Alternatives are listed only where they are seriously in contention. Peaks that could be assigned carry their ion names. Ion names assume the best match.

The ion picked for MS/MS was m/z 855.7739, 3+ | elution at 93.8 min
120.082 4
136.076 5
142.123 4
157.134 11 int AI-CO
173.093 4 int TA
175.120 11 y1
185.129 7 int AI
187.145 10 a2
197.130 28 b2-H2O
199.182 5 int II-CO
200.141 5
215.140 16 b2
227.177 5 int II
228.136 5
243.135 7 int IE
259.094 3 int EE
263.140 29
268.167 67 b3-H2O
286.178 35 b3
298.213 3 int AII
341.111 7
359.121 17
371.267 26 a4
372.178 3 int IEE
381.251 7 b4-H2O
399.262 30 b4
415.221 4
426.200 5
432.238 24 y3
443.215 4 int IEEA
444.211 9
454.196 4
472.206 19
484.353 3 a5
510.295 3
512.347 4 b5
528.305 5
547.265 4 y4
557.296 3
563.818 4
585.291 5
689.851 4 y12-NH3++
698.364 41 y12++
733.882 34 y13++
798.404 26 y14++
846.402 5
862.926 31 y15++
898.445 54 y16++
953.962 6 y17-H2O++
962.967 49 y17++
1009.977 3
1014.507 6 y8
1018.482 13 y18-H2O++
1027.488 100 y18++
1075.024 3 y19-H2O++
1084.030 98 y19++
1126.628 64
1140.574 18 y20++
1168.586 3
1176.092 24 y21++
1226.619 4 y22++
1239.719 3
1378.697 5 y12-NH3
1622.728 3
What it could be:
- LTAIIEEAEEAPGARPQLQ[+0.9840]DAWR (0.55)
- LTAIIEEAEEAPGARPQ[+0.9840]LQDAWR (0.45)
Same sequence; the site is what is uncertain.
Observed mass: 2564.300 Da

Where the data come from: The analysed material came from Homo sapiens. Recorded for this sample: material: saliva; clinical group: healthy; fraction: 5. Proteolysis: trypsin. Dissociation method: HCD.